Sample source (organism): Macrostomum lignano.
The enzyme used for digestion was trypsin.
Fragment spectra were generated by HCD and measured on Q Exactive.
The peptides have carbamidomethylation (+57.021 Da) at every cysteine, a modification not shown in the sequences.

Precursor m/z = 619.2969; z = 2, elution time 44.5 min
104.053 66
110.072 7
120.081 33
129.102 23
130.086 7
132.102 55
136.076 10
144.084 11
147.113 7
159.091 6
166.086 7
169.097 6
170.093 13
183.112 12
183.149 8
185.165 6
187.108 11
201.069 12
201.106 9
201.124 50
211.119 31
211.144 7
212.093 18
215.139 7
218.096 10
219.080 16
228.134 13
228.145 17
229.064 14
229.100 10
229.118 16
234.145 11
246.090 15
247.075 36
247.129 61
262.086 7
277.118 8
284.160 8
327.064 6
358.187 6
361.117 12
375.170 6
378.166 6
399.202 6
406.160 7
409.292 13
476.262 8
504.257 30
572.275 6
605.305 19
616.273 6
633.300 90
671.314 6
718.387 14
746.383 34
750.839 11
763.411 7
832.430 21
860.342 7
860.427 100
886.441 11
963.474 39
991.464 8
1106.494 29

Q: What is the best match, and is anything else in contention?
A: ARFEELNMDL
Est. probability: 99%

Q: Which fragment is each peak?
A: 132.102 (y1 +L), 247.129 (y2 +D), 378.166 (y3 +M), 228.145 (b2 +AR), 504.257 (b4 +FE), 633.300 (b5 +E), 746.383 (b6 +L), 860.427 (b7 +N), 991.464 (b8 +M), 1106.494 (b9 +D), 229.118 (y2-H2O), 211.119 (b2-NH3), 358.187 (b3-NH3), 616.273 (b5-NH3), 476.262 (a4), 605.305 (a5), 718.387 (a6), 832.430 (a7), 963.474 (a8), 218.096 (int(NM-CO)), 219.080 (int(MD-CO)), 228.134 (int(LN)), 246.090 (int(NM)), 247.075 (int(MD)), 277.118 (int(FE)), 361.117 (int(NMD)), 406.160 (int(FEE)), 104.053 (imm M), 120.081 (imm F)

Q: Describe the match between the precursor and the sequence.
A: Since the calculated m/z is 619.2977, the error works out to -1.3 ppm.